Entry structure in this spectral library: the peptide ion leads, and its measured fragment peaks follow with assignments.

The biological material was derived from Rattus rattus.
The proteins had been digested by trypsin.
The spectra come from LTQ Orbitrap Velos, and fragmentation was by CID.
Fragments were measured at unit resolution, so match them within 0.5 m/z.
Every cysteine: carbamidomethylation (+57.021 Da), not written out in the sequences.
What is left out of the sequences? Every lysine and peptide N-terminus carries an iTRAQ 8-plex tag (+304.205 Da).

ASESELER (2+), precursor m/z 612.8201
201.2	70
274.2	86
305.3	55
355.2	68
356.2	111
357.2	165
358.2	101
376.3	289 <b1>
417.3	184 <y3>
445.3	66 <b2-H2O>
463.3	70 <b2>
546.3	54 <y4>
548.4	62
574.3	73 <b3-H2O>
576.9	72
580.7	136
581.5	127
633.4	223 <y5>
634.4	62 <y5 isotope>
762.4	77 <y6>
808.5	226 <b5>
809.5	60 <b5 isotope>
849.5	443 <y7>
850.5	172 <y7 isotope>
902.6	66
903.5	58
920.6	999
921.5	479
951.6	78
1004.6	81
1006.5	140
1007.5	64
1050.6	168 <b7>
1062.6	52
1064.6	55
1078.6	92
1079.6	57
1080.6	89
1081.6	53
1082.6	109
Match confidence: 99%

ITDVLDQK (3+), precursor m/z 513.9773
219.2	67
229.1	68
244.1	105
281.3	120
290.4	128 <y2^2+>
330.1	93
339.1	75
347.9	225 <y3^2+>
353.4	67
367.4	318 <b4^2+>
395.6	84
404.5	215 <y4^2+>
418.4	311 <b1>
423.9	347 <b5^2+>
451.4	897 <y1>
452.4	97 <y1 isotope>
481.4	177 <b6^2+>
519.3	66 <b2>
544.3	150
545.4	75
561.5	84
562.4	191
579.4	358 <y2>
618.5	266
634.4	389 <b3>
635.5	74 <b3 isotope>
659.5	114
660.6	130
661.4	176
662.0	79
676.5	106 <y3-H2O>
677.4	103
694.5	572 <y3>
695.5	120 <y3 isotope>
733.5	999 <b4>
734.5	245 <b4 isotope>
807.6	79 <y4>
846.6	362 <b5>
847.6	120 <b5 isotope>
961.6	111 <b6>
Match confidence: 98%